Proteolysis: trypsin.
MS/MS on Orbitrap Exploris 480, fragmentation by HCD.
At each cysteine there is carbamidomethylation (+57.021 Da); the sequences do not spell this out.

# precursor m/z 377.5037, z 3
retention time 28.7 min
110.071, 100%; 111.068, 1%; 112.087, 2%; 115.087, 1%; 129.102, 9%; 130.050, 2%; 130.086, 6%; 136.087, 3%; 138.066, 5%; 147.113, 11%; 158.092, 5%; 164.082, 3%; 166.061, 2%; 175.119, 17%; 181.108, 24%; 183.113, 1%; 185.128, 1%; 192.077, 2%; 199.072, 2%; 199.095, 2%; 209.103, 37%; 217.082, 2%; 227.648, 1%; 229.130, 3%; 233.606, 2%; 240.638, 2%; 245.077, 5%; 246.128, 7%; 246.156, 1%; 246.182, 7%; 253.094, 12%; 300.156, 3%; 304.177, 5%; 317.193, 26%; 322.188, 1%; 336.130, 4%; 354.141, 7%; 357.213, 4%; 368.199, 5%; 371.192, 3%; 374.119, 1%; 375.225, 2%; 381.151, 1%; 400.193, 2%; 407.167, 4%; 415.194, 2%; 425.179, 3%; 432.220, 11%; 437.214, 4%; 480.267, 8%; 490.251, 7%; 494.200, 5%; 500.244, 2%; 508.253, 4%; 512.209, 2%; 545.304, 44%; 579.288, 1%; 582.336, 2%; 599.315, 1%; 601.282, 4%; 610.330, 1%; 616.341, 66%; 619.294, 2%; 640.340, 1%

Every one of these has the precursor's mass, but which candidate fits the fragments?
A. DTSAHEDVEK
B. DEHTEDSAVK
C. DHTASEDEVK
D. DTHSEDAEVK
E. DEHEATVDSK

Best fit: C

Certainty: confident
Matched peaks:
m/z 110.071: imm(H)
m/z 129.102: y1-18
m/z 130.086: y1-17
m/z 147.113: y1
m/z 246.182: y2
m/z 253.094: b2
m/z 336.130: b3-18
m/z 354.141: b3
m/z 357.213: y3-18
m/z 374.119: internal EDE
m/z 375.225: y3
m/z 407.167: b4-18
m/z 425.179: b4
m/z 490.251: y4
m/z 494.200: b5-18
m/z 512.209: b5
m/z 601.282: y5-18
m/z 619.294: y5